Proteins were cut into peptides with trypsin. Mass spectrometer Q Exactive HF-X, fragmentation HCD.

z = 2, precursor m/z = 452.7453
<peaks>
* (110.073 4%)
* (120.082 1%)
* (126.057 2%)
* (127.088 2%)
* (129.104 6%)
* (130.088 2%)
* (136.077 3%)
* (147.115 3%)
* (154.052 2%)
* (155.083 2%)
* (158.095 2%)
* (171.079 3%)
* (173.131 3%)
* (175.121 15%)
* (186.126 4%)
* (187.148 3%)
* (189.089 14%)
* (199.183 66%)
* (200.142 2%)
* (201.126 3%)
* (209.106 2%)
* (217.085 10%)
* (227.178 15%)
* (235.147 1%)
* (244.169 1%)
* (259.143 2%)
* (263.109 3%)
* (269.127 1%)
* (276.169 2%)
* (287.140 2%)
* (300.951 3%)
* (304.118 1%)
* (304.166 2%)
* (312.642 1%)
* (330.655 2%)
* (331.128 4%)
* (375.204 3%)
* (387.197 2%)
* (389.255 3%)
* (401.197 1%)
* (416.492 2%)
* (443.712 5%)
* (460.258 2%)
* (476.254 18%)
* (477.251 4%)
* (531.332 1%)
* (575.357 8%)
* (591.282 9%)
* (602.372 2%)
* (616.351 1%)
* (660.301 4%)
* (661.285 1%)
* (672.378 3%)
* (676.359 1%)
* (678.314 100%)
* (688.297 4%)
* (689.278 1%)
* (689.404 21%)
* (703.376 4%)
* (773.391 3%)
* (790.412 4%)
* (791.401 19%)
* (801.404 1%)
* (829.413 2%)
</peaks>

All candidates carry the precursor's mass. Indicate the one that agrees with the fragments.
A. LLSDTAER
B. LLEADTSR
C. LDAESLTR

The answer is A.

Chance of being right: 99%
Interpreted peaks: 678.314 [y6] | 199.183 [a2] | 791.401 [y7] | 476.254 [y4] | 175.121 [y1] | 227.178 [b2] | 591.282 [y5] | 660.301 [y6-18] | 173.131 [int LS-28] | 201.126 [int LS] | 773.391 [y7-18] | 375.204 [y3] | 387.197 [y7-18^2] | 304.166 [y2] | 287.140 [y2-17] | 330.655 [y6-18^2] | 158.095 [y1-17] | 661.285 [y6-17] | 304.118 [int SDT]
Probably co-isolated: SENVSITR (2+, m/z 453.24): 217.085 [b2] | 276.169 [y2] | 331.128 [b3] | 389.255 [y3] | 575.357 [y5] | 689.404 [y6]